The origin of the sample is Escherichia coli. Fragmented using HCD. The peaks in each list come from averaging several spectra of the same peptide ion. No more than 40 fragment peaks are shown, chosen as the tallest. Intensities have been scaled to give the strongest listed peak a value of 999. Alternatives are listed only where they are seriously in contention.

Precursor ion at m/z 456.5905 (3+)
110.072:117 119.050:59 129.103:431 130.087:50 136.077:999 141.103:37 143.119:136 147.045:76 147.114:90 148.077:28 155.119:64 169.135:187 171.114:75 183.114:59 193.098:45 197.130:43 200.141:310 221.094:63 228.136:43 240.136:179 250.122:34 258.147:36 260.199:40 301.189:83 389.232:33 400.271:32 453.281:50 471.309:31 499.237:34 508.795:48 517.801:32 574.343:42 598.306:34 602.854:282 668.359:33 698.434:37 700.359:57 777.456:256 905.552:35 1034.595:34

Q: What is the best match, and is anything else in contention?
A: YGIEKPYEKLK - 0.99

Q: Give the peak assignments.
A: 129.103: y(1)-H2O, 130.087: y(1)-NH3, 136.077: immonium Y, 143.119: internal GI-CO, 147.114: y(1), 171.114: internal GI, 193.098: a(2), 221.094: b(2), 240.136: internal EK-H2O, 258.147: internal EK, 260.199: y(2), 389.232: y(6)++, 453.281: y(7)++, 508.795: y(8)-H2O++, 517.801: y(8)++, 574.343: y(9)++, 602.854: y(10)++, 777.456: y(6), 905.552: y(7), 1034.595: y(8)

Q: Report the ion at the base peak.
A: Peak at m/z 136.077, assigned immonium Y: the immonium ion of tyrosine.